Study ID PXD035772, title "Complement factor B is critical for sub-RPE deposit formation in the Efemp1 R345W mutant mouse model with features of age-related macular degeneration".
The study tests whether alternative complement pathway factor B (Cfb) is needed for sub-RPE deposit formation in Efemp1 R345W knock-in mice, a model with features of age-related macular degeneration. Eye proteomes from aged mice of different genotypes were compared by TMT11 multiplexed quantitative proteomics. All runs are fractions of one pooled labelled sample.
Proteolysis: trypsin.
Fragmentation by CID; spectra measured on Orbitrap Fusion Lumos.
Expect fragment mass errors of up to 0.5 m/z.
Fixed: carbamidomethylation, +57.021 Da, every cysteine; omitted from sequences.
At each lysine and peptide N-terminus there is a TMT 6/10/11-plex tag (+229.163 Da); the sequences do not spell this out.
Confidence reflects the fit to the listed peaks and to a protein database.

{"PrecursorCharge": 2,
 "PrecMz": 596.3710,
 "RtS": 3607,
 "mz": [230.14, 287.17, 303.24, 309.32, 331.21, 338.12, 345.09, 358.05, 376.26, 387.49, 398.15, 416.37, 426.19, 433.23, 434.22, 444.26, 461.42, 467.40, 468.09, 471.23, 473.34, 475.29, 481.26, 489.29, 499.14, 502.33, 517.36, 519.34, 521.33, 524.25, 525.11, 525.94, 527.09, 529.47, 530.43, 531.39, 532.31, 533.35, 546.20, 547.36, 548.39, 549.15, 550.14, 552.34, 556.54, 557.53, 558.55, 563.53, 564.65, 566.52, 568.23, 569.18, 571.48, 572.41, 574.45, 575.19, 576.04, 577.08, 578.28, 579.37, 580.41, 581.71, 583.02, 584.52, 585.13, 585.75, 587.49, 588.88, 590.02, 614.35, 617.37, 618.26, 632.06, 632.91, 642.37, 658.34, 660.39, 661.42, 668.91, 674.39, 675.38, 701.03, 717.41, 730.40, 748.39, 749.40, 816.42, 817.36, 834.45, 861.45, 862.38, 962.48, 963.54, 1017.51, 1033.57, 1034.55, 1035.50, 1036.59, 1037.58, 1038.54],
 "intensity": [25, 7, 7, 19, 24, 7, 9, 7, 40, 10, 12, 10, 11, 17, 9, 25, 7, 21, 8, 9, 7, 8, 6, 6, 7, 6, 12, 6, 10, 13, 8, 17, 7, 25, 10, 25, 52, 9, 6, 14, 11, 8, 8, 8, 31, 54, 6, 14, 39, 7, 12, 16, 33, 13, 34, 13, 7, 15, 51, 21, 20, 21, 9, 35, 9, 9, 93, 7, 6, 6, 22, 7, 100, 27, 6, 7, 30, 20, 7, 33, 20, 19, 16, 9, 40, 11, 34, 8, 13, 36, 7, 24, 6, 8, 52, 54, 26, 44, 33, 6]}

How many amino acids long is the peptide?
7 residues.

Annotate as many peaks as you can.
y1 +K	376.26
y2 +V	475.29
y3 +G	532.31
y5 +SE	748.39
y6 +L	861.45
b1 +T	331.21
b2 +L	444.26
b3 +S	531.39
b4 +E	660.39
b5 +G	717.41
b6 +V	816.42
y5-H2O	730.40
b2-H2O	426.19
b4-H2O	642.37
a1	303.24
a2	416.37
precursor-H2O++	587.49
y3 M+1	533.35
y5 M+1	749.40
b6 M+1	817.36
y6 M+1	862.38

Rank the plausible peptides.
TLSEGVK (confident)

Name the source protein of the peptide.
ATP-binding cassette sub-family A member 9 (Abca9, Q8K449), residues 1419 to 1425 (shared; other genes: 2).

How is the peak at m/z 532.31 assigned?
m/z 532.31 is identified as y3, representing the last 3 residues (GVK), charge 1+.